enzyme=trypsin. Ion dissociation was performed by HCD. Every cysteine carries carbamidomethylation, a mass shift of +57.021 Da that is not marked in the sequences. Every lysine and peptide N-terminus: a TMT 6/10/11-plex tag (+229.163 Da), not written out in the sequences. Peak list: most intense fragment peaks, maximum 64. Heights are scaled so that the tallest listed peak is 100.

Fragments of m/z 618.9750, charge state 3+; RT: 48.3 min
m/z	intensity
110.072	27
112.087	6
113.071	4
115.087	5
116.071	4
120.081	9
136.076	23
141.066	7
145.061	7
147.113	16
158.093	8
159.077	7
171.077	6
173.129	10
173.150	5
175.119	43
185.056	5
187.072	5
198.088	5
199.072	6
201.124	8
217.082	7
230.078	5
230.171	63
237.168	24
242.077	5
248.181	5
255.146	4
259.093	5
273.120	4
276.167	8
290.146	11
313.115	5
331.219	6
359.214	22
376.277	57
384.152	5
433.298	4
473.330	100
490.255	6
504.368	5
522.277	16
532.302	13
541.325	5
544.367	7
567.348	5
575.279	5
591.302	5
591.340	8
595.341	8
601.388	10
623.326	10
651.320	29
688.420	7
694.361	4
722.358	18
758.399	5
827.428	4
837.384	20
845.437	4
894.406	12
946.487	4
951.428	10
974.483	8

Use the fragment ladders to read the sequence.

Converting the precursor at m/z 618.9750 (3+) to neutral mass gives 1853.903 Da.

With water plus a proton (19.018) as the starting point, the y ladder from the C-terminus reads:
y1 376.277: +357.259 = K(+229.16)
y2 473.330: +97.053 = P
y3 544.367: +71.037 = A
y4 601.388: +57.021 = G
y5 688.420: +87.032 = S
From the end of the y ladder to the whole peptide (MH+): 1166.49 = residues not identified by this step

With a proton (1.007) as the starting point, the b ladder from the N-terminus reads:
b1 359.214: +358.207 = E with the terminal +229.16
b2 522.277: +163.063 = Y
b3 651.320: +129.043 = E
b4 722.358: +71.038 = A
b5 837.384: +115.026 = a gap consistent with D
b6 894.406: +57.022 = G
b7 951.428: +57.022 = G

Given the precursor mass, the b ion at 951.428 and the y ion at 688.420 break bonds that are 216.07 apart: a mass that would fit D + T, or E + S

Putting the steps together: EYEA[115.026]GG[216.07]SGAPK. This is not a full sequence.

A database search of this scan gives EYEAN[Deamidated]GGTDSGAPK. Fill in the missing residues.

N[Deamidated] accounts for the 115.026 gap (calc. 115.027).
TD accounts for the 216.07 gap (calc. 216.075).
Whole peptide: calculated 1853.905 Da, measured 1853.903.

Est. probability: 0.99
Labelled peaks: Imm-Y (136.076); internal-GT-H2O (141.066); internal-SG (145.061); internal-GT (159.077); internal-AN[Deamidated] (187.072); internal-TD-H2O (199.072); internal-TD (217.082); internal-N[Deamidated]GG (230.078); cleaved tag (230.171); y2++ (237.168); a1+ (331.219); b1+ (359.214); y1+ (376.277); y2+ (473.330); b2+ (522.277); y3+ (544.367); y4+ (601.388); a3+ (623.326); b3+ (651.320); y5+ (688.420); a4+ (694.361); b4+ (722.358); b5+ (837.384); b6+ (894.406); b7+ (951.428)